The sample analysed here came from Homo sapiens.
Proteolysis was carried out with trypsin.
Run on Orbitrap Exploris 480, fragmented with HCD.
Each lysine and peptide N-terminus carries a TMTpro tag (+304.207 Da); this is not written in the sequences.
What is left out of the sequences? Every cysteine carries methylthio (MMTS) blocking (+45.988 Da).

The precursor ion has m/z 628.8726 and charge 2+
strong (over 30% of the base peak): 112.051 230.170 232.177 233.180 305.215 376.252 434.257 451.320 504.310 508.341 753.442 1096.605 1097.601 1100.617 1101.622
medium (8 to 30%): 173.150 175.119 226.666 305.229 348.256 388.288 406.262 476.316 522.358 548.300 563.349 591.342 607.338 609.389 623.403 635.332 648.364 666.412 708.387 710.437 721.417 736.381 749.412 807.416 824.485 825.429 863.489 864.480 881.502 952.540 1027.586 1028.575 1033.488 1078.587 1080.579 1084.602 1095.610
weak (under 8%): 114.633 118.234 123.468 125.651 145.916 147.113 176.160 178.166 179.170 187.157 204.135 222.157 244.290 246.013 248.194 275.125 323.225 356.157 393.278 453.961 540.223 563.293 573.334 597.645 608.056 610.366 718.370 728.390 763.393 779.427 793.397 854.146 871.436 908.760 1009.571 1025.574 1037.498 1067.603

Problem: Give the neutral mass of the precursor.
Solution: Evaluating 2 × (m/z − 1.00728) gives 1255.731 Da.

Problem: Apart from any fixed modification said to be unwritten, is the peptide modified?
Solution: No.

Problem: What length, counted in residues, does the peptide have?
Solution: Residues: 7.

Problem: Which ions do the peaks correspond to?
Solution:
451.32: y1 +K
508.34: y2 +G
609.39: y3 +T
666.41: y4 +G
753.44: y5 +S
881.50: y6 +Q
376.25: b1 +A
504.31: b2 +Q
591.34: b3 +S
648.36: b4 +G
749.41: b5 +T
863.49: y6-18
864.48: y6-17
573.33: b3-18
348.26: a1
476.32: a2
563.35: a3
721.42: a5
305.22: intact tag

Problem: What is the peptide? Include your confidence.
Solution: AQSGTGK (0.99)

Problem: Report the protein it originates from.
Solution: Eukaryotic initiation factor 4A-I (EIF4A1, P60842), residues 76 to 82 (other genes whose proteins hold it: 1).